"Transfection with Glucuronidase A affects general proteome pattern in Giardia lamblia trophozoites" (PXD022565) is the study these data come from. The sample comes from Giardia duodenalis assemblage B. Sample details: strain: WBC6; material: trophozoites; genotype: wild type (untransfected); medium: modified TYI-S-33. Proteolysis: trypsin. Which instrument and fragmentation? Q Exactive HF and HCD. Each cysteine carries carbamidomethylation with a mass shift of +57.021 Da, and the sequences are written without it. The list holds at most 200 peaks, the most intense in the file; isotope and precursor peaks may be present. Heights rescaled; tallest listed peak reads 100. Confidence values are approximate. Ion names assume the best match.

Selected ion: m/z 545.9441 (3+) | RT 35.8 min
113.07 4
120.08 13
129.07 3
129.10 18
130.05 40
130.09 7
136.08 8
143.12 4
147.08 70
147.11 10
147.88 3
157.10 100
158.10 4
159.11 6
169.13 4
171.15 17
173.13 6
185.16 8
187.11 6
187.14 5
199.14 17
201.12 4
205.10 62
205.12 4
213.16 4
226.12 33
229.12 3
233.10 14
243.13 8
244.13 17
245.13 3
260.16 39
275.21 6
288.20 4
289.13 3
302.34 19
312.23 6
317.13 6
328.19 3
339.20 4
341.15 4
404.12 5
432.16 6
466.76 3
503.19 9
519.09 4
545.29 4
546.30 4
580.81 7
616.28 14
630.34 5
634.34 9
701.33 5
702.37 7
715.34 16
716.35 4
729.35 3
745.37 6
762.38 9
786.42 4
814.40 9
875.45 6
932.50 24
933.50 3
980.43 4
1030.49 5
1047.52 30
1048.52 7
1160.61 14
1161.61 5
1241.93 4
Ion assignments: y1-H2O 129.10 | y1-NH3 130.09 | y1 147.11 | a2 205.10 | int(GSV-H2O) 226.12 | b2 233.10 | int(GSV) 244.13 | int(GSV) isotope 245.13 | y2 275.21 | int(VLD) 328.19 | y8^2 466.76 | y10^2 580.81 | y11^2 630.34 | y5 634.34 | y13^2 702.37 | b14^2 745.37 | y6 762.38 | y8 932.50 | y8 isotope 933.50 | y9-NH3 1030.49 | y9 1047.52 | y9 isotope 1048.52 | y10 1160.61 | y10 isotope 1161.61
Proposed sequence: TMGSVLDGLQNNMKK
Confidence: 99%
Lower-ranked matches: none
Mods: none | Chemical formula: C67H118N20O23S2 | Theoretical neutral mass: 1634.8120 Da | Bond coverage: 9 of 14 | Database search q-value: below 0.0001 | Measured neutral mass: 1634.810 Da | Order taken from the database: T1-M2, G3-S4, G8-L9, N11-M13